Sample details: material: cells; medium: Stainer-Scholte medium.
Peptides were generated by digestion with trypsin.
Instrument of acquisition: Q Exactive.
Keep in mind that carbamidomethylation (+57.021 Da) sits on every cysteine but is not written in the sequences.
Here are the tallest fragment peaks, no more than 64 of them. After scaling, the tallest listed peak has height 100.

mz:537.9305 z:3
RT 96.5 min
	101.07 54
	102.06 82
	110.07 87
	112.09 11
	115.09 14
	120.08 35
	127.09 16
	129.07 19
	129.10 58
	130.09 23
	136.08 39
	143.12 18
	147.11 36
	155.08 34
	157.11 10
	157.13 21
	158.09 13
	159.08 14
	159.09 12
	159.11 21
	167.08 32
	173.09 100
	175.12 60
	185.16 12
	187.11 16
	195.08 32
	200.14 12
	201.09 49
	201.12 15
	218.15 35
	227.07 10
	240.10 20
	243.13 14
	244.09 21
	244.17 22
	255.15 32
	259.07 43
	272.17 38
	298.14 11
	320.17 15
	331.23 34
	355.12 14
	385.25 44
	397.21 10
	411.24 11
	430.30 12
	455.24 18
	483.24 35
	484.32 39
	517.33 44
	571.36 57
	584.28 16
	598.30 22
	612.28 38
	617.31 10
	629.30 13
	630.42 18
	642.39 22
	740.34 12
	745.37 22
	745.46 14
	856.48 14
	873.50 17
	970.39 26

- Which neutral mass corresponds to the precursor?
  That works out to 1610.770 Da: (m/z − 1.00728) × 3.

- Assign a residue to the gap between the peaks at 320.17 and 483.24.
  Delta = 163.07; match: tyrosine (Y) (residue mass 163.06).

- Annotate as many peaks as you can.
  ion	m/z
immonium Q	101.07
immonium E	102.06
immonium R-NH3	112.09
immonium Y	136.08
y1-H2O	157.11
y1-NH3	158.09
y1	175.12
y2-NH3	255.15
y2	272.17
b2	320.17
y3	385.25
a3	455.24
b3	483.24
y4	484.32
y5	571.36
a4	584.28
b4	612.28
y6	642.39
b5	740.34
b7	970.39

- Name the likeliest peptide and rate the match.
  {"RYYEQDDASVLPR": "99%"}